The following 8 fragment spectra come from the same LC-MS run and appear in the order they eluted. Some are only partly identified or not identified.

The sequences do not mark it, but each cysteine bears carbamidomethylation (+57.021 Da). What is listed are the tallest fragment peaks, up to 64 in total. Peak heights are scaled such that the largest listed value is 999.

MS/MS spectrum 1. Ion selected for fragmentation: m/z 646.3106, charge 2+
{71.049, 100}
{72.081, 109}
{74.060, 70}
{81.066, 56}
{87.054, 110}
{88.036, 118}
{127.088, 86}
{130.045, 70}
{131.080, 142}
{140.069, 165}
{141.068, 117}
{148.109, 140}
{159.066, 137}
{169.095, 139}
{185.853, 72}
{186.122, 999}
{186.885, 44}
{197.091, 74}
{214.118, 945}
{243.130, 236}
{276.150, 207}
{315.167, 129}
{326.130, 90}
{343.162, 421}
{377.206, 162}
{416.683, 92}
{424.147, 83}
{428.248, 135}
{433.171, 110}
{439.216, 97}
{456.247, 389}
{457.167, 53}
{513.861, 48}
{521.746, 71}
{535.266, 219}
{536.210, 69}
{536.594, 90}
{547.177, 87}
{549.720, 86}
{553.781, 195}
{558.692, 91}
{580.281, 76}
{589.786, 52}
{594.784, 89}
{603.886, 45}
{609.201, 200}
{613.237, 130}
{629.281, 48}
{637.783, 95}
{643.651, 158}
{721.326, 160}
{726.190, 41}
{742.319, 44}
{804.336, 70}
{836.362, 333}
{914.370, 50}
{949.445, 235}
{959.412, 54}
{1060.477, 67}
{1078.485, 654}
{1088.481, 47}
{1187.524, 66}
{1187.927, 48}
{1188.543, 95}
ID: NVEIN[Deamidated]GESATEK
ID confidence: fairly high, 90%
Peak annotations: 276.150 (y2), 377.206 (y3), 535.266 (y5), 721.326 (y7), 836.362 (y8), 949.445 (y9), 1078.485 (y10), 214.118 (b2), 343.162 (b3), 456.247 (b4), 1060.477 (y10-H2O), 580.281 (y11-H2O²⁺), 197.091 (b2-NH3), 326.130 (b3-NH3), 439.216 (b4-NH3), 87.054 (a1), 186.122 (a2), 315.167 (a3), 428.248 (a4), 637.783 (parent-NH3²⁺), 72.081 (immonium V), 74.060 (immonium T)

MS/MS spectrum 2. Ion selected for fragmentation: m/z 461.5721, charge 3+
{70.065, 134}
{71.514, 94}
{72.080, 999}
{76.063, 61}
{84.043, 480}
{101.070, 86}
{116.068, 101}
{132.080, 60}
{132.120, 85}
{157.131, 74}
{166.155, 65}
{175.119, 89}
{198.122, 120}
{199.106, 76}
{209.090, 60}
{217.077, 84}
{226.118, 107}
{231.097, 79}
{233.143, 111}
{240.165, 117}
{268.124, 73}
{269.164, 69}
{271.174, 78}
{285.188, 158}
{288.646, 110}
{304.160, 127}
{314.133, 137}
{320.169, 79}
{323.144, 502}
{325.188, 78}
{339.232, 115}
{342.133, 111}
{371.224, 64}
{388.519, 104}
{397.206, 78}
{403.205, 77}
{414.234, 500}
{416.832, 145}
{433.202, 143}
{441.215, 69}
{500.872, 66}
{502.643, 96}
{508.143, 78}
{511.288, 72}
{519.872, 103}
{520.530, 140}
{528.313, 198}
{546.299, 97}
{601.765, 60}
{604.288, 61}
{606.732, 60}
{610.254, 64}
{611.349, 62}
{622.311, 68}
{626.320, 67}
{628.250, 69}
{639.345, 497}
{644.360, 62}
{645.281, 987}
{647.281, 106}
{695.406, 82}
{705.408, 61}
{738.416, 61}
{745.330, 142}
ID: K[Carbamyl]IEPQVPEDER
ID confidence: fairly high, 85%
Peak annotations: 175.119 (y1), 304.160 (y2), 645.281 (y5), 323.144 (y5²⁺), 285.188 (b2), 414.234 (b3), 511.288 (b4), 639.345 (b5), 738.416 (b6), 628.250 (y5-NH3), 397.206 (b3-NH3), 199.106 (b3-NH3²⁺), 622.311 (b5-NH3), 611.349 (a5), 198.122 (internal PQ-CO), 226.118 (internal PQ), 325.188 (internal PQV), 70.065 (immonium P), 72.080 (immonium V), 84.043 (immonium E-H2O), 101.070 (immonium Q)

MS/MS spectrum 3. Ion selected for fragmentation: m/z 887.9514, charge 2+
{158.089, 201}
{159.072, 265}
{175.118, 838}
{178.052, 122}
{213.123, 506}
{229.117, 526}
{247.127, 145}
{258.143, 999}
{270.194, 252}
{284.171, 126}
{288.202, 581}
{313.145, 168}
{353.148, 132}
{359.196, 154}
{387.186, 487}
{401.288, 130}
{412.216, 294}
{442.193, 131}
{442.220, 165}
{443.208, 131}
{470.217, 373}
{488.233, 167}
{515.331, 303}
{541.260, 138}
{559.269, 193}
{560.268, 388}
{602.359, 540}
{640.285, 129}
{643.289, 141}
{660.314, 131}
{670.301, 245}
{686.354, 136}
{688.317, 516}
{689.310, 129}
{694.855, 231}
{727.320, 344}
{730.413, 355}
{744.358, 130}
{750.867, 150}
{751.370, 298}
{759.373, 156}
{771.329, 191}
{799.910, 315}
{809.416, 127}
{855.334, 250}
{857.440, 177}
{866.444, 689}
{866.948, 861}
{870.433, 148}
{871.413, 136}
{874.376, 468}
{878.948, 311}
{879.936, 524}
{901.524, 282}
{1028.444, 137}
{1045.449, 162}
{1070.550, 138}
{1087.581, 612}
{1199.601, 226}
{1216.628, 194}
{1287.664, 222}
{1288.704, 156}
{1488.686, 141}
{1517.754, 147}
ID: SAVETAEGEK[Carbamyl]QSNIIR
ID confidence: fairly high, 85%
Peak annotations: 175.118 (y1), 288.202 (y2), 401.288 (y3), 515.331 (y4), 602.359 (y5), 730.413 (y6), 901.524 (y7), 1087.581 (y9), 1216.628 (y10), 1287.664 (y11), 694.855 (y12²⁺), 1517.754 (y13), 759.373 (y13²⁺), 258.143 (b3), 387.186 (b4), 488.233 (b5), 559.269 (b6), 688.317 (b7), 874.376 (b9), 744.358 (b14²⁺), 270.194 (y2-H2O), 1070.550 (y9-NH3), 1199.601 (y10-NH3), 686.354 (y12-NH3²⁺), 750.867 (y13-NH3²⁺), 799.910 (y14-H2O²⁺), 470.217 (b5-H2O), 541.260 (b6-H2O), 670.301 (b7-H2O), 727.320 (b8-H2O), 1028.444 (b10-NH3), 660.314 (a7), 878.948 (parent-H2O²⁺), 229.117 (internal VE)

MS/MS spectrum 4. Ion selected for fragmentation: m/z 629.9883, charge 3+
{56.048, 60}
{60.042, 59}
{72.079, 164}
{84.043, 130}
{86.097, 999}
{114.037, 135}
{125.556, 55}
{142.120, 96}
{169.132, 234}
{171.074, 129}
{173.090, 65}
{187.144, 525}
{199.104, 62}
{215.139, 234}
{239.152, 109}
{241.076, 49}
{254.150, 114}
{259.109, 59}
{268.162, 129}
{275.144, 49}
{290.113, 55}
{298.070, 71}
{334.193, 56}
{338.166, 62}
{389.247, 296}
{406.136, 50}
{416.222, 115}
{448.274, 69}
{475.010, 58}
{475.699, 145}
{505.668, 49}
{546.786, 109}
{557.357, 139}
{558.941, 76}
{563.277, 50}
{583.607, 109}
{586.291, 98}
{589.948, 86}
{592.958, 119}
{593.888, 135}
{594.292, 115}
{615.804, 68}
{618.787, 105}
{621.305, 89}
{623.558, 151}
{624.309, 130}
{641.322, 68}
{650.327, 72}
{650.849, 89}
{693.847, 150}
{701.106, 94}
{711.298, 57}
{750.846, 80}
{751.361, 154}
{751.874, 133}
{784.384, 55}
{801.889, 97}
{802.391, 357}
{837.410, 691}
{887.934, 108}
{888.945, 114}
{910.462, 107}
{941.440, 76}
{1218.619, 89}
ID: ITATDSGPVHLEYDLTR
ID confidence: high, 99%
Peak annotations: 389.247 (y3), 650.327 (y11²⁺), 693.847 (y12²⁺), 751.361 (y13²⁺), 801.889 (y14²⁺), 837.410 (y15²⁺), 887.934 (y16²⁺), 215.139 (b2), 546.786 (b11²⁺), 641.322 (y11-H2O²⁺), 268.162 (b3-H2O), 187.144 (a2), 624.309 (parent-NH3³⁺), 173.090 (internal TA), 254.150 (internal GPV), 72.079 (immonium V), 84.043 (immonium E-H2O), 86.097 (immonium L/I)

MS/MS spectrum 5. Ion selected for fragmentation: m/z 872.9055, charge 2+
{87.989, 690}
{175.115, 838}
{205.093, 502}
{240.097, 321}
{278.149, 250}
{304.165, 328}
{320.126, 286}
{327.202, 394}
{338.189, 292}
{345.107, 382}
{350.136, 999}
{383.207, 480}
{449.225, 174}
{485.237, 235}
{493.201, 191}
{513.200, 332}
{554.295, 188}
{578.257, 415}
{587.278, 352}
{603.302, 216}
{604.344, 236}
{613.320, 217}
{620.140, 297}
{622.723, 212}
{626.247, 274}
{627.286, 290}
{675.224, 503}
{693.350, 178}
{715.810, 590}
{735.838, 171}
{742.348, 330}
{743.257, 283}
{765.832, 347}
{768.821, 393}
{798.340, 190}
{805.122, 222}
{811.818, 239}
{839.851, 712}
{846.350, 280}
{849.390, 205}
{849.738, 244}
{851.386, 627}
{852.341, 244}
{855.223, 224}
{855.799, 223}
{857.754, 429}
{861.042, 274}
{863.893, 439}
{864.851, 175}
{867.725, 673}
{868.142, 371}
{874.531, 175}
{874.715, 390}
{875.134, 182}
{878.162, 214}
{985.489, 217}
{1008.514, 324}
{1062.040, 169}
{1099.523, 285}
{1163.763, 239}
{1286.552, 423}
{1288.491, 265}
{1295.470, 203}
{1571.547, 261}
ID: TLGFATEGDIDEVAER with a sodium ion in place of a proton (+21.982 Da) (unlocalised)
ID confidence: very low, 30%
Peak annotations: 304.165 (y2), 603.302 (y5), 765.832 (y14²⁺), 742.348 (b7), 863.893 (parent-H2O²⁺)

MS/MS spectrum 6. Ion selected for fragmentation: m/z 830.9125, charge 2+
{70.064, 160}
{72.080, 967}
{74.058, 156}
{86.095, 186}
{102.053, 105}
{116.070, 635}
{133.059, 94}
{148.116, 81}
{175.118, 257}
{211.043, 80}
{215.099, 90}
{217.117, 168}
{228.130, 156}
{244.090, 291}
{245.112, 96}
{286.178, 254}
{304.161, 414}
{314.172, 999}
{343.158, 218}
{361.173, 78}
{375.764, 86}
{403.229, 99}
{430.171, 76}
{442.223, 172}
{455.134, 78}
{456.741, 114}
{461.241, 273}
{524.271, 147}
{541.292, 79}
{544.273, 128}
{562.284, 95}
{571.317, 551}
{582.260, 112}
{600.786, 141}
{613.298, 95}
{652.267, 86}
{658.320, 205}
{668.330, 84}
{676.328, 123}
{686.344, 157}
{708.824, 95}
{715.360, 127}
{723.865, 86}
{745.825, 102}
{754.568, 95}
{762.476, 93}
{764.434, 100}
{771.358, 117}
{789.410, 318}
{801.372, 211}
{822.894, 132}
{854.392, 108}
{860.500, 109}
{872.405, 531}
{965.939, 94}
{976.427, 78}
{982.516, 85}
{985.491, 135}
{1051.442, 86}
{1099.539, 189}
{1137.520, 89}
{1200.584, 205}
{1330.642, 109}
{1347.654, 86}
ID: [Formyl]-SVVFTNLADDPAVER
ID confidence: medium, 80%
Other candidates: S[Formyl]VVFTNLADDPAVER (very low, 5%)
The doubt is over which residue is modified.
Peak annotations (top candidate): 175.118 (y1), 304.161 (y2), 403.229 (y3), 571.317 (y5), 686.344 (y6), 801.372 (y7), 872.405 (y8), 985.491 (y9), 1099.539 (y10), 1200.584 (y11), 600.786 (y11²⁺), 1347.654 (y12), 723.865 (y13²⁺), 215.099 (b2), 314.172 (b3), 461.241 (b4), 562.284 (b5), 676.328 (b6), 789.410 (b7), 668.330 (y6-H2O), 854.392 (y8-H2O), 544.273 (b5-H2O), 658.320 (b6-H2O), 286.178 (a3), 70.064 (immonium P), 72.080 (immonium V), 86.095 (immonium L/I), 102.053 (immonium E)

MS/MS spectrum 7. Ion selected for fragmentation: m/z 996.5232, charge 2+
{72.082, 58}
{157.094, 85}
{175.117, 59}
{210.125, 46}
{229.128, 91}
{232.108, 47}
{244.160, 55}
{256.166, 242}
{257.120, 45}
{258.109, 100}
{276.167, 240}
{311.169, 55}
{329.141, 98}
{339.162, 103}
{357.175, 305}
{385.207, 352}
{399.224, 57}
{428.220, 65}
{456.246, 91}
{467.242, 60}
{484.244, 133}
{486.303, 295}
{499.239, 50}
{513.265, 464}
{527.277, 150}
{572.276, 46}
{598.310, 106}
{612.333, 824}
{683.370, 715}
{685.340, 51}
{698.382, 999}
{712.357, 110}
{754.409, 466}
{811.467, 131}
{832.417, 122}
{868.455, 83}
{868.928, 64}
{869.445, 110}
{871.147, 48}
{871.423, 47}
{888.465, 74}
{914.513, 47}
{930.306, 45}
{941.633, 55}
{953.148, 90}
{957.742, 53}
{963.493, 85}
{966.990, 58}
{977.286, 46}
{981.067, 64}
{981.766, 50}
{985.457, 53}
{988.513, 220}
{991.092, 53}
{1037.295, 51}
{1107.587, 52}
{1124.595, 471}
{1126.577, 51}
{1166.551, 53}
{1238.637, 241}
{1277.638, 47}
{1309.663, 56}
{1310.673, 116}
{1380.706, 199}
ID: [Carbamyl]-IVEQVAANPTDIPDPITR
ID confidence: fairly high, 90%
Peak annotations: 175.117 (y1), 276.167 (y2), 486.303 (y4), 698.382 (y6), 811.467 (y7), 1124.595 (y10), 1238.637 (y11), 1309.663 (y12), 1380.706 (y13), 256.166 (b2), 385.207 (b3), 513.265 (b4), 612.333 (b5), 683.370 (b6), 754.409 (b7), 868.455 (b8), 1277.638 (b12-NH3), 258.109 (internal EQ), 357.175 (internal VEQ), 456.246 (internal VEQV), 72.082 (immonium V)

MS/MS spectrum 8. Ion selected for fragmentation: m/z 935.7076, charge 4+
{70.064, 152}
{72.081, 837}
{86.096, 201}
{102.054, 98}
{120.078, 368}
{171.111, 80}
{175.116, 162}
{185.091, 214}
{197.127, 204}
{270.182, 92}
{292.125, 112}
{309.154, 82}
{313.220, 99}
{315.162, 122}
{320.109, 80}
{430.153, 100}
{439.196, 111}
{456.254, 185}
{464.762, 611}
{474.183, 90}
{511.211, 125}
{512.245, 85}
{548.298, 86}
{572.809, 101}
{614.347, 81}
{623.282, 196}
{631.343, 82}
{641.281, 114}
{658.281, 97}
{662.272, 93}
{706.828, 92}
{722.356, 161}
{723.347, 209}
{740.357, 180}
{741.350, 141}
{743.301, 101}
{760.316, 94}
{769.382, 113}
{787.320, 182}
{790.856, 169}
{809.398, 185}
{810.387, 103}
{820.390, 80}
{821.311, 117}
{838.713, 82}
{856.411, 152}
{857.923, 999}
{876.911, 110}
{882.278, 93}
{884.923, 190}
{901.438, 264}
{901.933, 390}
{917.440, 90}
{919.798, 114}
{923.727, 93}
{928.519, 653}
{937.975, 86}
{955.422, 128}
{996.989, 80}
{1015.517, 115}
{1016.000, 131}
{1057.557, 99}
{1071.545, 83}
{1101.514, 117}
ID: AGYFTTVN[Deamidated]GQEGSVSVIGAVSPPGGDFSEPVTQNTLR
ID confidence: medium, 80%
Other candidates: AGYFTTVNGQ[Deamidated]EGSVSVIGAVSPPGGDFSEPVTQNTLR (very low, 5%)
Peak annotations (top candidate): 175.116 (y1), 631.343 (y5), 928.519 (y8), 464.762 (y8²⁺), 1057.557 (y9), 572.809 (y10²⁺), 809.398 (y15²⁺), 857.923 (y16²⁺), 901.438 (y17²⁺), 1071.545 (y21²⁺), 292.125 (b3), 439.196 (b4), 641.281 (b6), 740.357 (b7), 456.254 (y8-NH3²⁺), 723.347 (y13-H2O²⁺), 623.282 (b6-H2O), 722.356 (b7-H2O), 171.111 (internal IG), 185.091 (internal SP), 197.127 (internal PV), 270.182 (internal VIG), 309.154 (internal PPGG), 315.162 (internal GAVS), 430.153 (internal N[Deamidated]GQE), 70.064 (immonium P), 72.081 (immonium V), 86.096 (immonium L/I), 102.054 (immonium E), 120.078 (immonium F), 901.933 (y17²⁺ iso1)

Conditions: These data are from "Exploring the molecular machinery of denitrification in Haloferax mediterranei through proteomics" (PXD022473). This one is from Haloferax mediterranei ATCC 33500. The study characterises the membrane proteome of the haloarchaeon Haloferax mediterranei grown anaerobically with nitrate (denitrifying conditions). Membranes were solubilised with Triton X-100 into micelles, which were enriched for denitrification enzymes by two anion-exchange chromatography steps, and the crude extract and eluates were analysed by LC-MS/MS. Sample conditions: strain: R-4 (ATCC 33500); material: membrane fraction (detergent micelles); genotype: wild type; treatment: anaerobic with 50 mM nitrate (denitrifying); time: 6 days anaerobic incubation; medium: 20% salt water with 0.5% yeast extract; extract: Triton X-100 solubilised membrane proteins; method: reversed-phase peptide LC, positive ESI QTOF, Auto MS/MS. Enzymatic digestion was performed using trypsin. Fragmented by CID.